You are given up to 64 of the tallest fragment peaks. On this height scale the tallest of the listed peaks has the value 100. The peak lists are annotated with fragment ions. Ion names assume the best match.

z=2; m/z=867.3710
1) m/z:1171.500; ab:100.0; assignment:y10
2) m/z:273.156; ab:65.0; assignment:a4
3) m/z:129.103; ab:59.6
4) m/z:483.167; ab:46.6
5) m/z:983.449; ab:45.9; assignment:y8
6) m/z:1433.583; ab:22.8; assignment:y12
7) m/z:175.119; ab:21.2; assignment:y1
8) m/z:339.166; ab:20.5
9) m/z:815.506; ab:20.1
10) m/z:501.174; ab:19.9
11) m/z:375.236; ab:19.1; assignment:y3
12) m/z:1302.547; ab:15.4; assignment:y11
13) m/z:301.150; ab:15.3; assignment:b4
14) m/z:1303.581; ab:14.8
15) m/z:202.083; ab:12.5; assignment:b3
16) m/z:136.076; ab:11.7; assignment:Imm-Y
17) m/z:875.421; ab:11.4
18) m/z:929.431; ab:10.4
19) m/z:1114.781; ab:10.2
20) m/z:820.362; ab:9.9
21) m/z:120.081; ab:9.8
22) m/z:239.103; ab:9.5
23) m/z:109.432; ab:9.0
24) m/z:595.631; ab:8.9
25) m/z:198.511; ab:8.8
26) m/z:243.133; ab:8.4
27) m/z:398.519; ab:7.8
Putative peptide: SGGVMMGMYNTDDSIR, 0.90
Monoisotopic mass: 1732.7219 Da
Intensity explained: 54%
Protein: Isocitrate dehydrogenase [NADP] (Tb11.03.0230, Q387G0)
Taxon: Trypanosoma brucei

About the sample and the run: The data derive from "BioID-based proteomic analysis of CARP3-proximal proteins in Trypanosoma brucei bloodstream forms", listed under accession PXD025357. Species of origin: Trypanosoma brucei. Sample details: material: cells; time: bloodstream form. Protease used: trypsin. MS instrument: Q Exactive. Fragment m/z values are singly charged equivalents where a charge could be assigned, and as recorded otherwise.